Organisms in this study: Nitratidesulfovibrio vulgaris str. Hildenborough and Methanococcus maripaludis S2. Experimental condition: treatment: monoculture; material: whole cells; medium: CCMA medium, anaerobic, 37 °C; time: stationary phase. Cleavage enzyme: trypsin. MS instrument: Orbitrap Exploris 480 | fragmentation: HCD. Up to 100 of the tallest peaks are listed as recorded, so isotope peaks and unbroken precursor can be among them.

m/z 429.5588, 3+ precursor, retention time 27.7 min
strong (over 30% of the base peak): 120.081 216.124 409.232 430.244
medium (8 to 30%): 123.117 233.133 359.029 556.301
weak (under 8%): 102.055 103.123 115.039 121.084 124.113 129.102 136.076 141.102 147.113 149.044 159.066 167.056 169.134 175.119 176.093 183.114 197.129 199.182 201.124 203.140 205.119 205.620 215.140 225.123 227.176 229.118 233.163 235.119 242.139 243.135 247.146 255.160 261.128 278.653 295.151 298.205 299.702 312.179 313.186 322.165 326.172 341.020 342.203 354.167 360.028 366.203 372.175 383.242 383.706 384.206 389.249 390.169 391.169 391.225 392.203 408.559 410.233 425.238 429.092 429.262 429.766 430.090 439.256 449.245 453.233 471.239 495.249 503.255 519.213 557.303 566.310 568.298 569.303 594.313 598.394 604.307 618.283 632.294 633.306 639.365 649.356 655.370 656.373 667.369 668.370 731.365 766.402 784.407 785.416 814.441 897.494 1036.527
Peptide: M[+15.9949]IELEVFPHR
P(correct): 99%
Error: +4.4 ppm | Intensity explained: 45% | Bonds covered: 8 of 9 | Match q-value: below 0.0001 | Protein: Methyl-coenzyme M reductase I, protein D (mcrD, Q6LWZ8) | Precursor neutral mass: 1285.655 Da
What each peak is:
mz,ion
175.119,y1
312.179,y2
409.232,y3
205.119,y3²⁺
556.301,y4
278.653,y4²⁺
655.370,y5
784.407,y6
897.494,y7
261.128,b2
390.169,b3
503.255,b4
632.294,b5
731.365,b6
295.151,y2-NH3
392.203,y3-NH3
766.402,y6-H2O
383.706,y6-H2O²⁺
197.129,b2-CH4SO
326.172,b3-CH4SO
439.256,b4-CH4SO
568.298,b5-CH4SO
667.369,b6-CH4SO
814.441,b7-CH4SO
233.133,a2
604.307,a5
201.124,EV-CO internal
215.140,IE-CO internal
225.123,IE-H2O internal
229.118,EV internal
235.119,PH internal
243.135,IE internal
247.146,VF internal
342.203,LEV internal
354.167,ELE-H2O internal
372.175,ELE internal
102.055,imm E
120.081,imm F
121.084,imm F 13C
205.620,y3²⁺ 13C
313.186,y2 13C
384.206,y6-H2O²⁺ 13C
391.169,b3 13C
410.233,y3 13C
557.303,y4 13C
569.303,b5-CH4SO 13C
656.373,y5 13C
668.370,b6-CH4SO 13C
785.416,y6 13C